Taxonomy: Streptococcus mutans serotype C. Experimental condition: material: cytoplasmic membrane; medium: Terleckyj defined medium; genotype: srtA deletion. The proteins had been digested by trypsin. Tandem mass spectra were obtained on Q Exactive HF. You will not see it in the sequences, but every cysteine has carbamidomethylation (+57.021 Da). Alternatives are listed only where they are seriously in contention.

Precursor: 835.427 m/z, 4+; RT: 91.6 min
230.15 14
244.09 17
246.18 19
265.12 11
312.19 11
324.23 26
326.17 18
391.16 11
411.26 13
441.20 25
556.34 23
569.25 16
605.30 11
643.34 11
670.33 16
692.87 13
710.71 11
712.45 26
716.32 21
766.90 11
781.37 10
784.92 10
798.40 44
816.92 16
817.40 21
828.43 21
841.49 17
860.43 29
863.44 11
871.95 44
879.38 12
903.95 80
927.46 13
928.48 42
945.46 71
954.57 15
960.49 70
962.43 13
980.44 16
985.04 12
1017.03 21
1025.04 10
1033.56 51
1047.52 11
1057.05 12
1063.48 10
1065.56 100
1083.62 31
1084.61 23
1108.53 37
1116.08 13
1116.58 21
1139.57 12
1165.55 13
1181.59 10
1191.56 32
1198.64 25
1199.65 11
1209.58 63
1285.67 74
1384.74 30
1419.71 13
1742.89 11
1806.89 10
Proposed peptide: KTPEVDQFYTPLLSSTM(ox)VSDELERPNVVK
Assignment confidence: 0.99
Other contenders: -
Modifications: oxidation on M17 | Chemical formula: C147H236N36O50S | Monoisotopic mass: 3337.6752 Da | Share of listed intensity explained: 88% | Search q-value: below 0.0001 | Organism: Streptococcus mutans | Observed mass: 3337.679 Da
Fragment annotation:
246.18,y2
556.34,y5
712.45,y6
841.49,y7
954.57,y8
1083.62,y9
1198.64,y10
1285.67,y11
643.34,y11^2
1384.74,y12
692.87,y12^2
816.92,y14^2
860.43,y15^2
1806.89,y16
903.95,y16^2
960.49,y17^2
1017.03,y18^2
1065.56,y19^2
710.71,y19^3
1116.08,y20^2
230.15,b2
798.40,b7
945.46,b8
1108.53,b9
1209.58,b10
605.30,b10^2
1419.71,b12
766.90,b13^2
784.92,y14-CH4SO^2
828.43,y15-CH4SO^2
1742.89,y16-CH4SO
871.95,y16-CH4SO^2
928.48,y17-CH4SO^2
985.04,y18-CH4SO^2
1033.56,y19-CH4SO^2
1057.05,y19-NH3^2
781.37,b7-NH3
927.46,b8-H2O
1191.56,b10-H2O
1181.59,a10
244.09,internal DQ
265.12,internal YT
312.19,internal TPL
324.23,internal PLL
326.17,internal PEV
391.16,internal DQF
411.26,internal PLLS
441.20,internal PEVD
569.25,internal PEVDQ
716.32,internal PEVDQF
1116.58,y20^2 iso1